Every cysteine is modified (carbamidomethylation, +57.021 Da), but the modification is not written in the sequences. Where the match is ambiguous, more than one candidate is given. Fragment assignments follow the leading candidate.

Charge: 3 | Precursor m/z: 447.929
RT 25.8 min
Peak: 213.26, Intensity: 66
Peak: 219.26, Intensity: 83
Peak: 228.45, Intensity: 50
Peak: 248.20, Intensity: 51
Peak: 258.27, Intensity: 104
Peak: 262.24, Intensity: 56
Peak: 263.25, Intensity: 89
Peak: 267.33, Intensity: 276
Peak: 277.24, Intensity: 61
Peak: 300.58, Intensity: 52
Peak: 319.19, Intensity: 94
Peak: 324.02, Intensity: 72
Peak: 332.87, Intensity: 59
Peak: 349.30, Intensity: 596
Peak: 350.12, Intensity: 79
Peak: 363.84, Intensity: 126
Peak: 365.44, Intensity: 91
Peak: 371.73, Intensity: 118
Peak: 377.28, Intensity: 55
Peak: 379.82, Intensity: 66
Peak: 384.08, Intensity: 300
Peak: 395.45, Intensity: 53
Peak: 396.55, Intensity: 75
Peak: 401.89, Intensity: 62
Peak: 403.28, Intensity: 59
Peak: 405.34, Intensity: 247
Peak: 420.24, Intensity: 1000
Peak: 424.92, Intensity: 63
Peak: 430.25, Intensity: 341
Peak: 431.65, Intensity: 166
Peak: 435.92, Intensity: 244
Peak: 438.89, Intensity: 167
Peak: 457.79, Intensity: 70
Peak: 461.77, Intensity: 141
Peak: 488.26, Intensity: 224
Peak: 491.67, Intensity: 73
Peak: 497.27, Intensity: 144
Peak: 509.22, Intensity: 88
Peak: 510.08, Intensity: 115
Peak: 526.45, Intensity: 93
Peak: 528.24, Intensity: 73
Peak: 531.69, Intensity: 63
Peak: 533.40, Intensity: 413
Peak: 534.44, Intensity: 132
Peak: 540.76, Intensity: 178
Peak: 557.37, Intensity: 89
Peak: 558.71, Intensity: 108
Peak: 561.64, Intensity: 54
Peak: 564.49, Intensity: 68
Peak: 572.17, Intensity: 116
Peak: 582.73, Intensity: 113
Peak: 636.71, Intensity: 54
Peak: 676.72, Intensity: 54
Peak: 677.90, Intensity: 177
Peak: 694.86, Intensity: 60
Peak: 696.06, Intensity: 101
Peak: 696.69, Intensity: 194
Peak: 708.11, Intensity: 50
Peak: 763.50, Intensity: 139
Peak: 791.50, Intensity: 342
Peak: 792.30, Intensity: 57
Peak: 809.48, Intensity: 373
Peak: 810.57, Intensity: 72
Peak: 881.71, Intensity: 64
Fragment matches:
- 262.24: y2
- 267.33: y5^2
- 324.02: y6^2
- 349.30: y3
- 350.12: y3 isotope
- 403.28: y4-17
- 405.34: b7^2 or y11^3
- 420.24: y4
- 461.77: b8^2
- 497.27: b9^2
- 533.40: y5
- 534.44: y5 isotope
- 809.48: b7
- 810.57: b7 isotope
Top candidate: ELKPDLIIASSR
Reliability: firm
Also possible: nothing close
Modified residues: none | Molecular formula: C59H104N16O19 | Theoretical neutral mass: 1340.7664 Da | Bond coverage: 5 of 11 | Source protein: ABC transporter substrate-binding protein (FXB42_10660, A0A5D0WLT4) | Protein positions: 148-159 | Observed mass: 1340.765 Da | Cleavage: one end was not made by the enzyme | Order not fixed by the main ion series: E1-L6, S11-R12

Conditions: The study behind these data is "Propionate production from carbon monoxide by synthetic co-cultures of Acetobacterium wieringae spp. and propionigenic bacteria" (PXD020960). The study's record names Acetobacterium wieringae and Anaerotignum neopropionicum DSM 3847. Conditions of this sample: strain: Acetobacterium wieringae strain JM + Anaerotignum neopropionicum DSM 3847; material: cell pellet; treatment: carbon monoxide with 20 mM acetate; medium: basal medium with 1 mM formate, 0.1 g/L yeast extract, 20 mM acetate, CO/N2/CO2 (50:30:20) headspace; time: day 4; extract: SDS lysate, in-gel trypsin digest; fraction: gel slice 2. Digestion of the proteins employed trypsin. The spectra come from LTQ Orbitrap, and fragmentation was by CID. Fragment masses are of low resolution, good to about 0.5 m/z.